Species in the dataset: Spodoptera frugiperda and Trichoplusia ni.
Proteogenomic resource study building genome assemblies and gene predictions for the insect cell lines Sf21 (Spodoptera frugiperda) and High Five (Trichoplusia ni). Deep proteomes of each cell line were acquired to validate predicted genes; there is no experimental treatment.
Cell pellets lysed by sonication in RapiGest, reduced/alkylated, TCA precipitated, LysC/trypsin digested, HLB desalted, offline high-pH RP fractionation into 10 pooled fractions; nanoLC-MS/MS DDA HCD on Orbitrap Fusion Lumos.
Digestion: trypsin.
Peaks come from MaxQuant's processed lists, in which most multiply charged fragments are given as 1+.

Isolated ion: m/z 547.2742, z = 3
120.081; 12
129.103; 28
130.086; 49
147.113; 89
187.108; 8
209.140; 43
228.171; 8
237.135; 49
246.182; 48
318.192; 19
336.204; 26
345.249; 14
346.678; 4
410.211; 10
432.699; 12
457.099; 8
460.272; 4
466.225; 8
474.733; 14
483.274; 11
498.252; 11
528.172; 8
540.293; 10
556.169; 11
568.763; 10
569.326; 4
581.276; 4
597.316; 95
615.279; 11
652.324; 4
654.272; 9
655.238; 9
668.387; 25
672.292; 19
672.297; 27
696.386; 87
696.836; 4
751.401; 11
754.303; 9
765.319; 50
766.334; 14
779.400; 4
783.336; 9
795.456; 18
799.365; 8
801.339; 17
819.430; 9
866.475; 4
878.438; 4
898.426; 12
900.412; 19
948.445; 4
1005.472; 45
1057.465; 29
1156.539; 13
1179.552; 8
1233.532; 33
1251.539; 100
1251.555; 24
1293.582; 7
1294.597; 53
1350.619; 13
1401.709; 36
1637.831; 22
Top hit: HVVFGTVVEGMDVVK and an aluminium ion in place of three protons (+23.958 Da), position not fixed by the fragments
Chance of being right: 90%
Alternatives: none
Neutral mass: 1638.801 Da
Fragment ions: 147.113 -> y1, 130.086 -> y1-NH3, 237.135 -> b2, 246.182 -> y2, 209.140 -> a2, 129.103 -> y1-H2O, 672.297 -> y6, 336.204 -> b3, 900.412 -> y8, 318.192 -> b3-H2O, 801.339 -> y7, 345.249 -> y3, 120.081 -> F immonium, 483.274 -> b4, 615.279 -> y5, 540.293 -> b5, 783.336 -> y7-H2O, 466.225 -> y4-H2O, 228.171 -> y2-H2O, 457.099 -> internal EGMD[Cation:Al]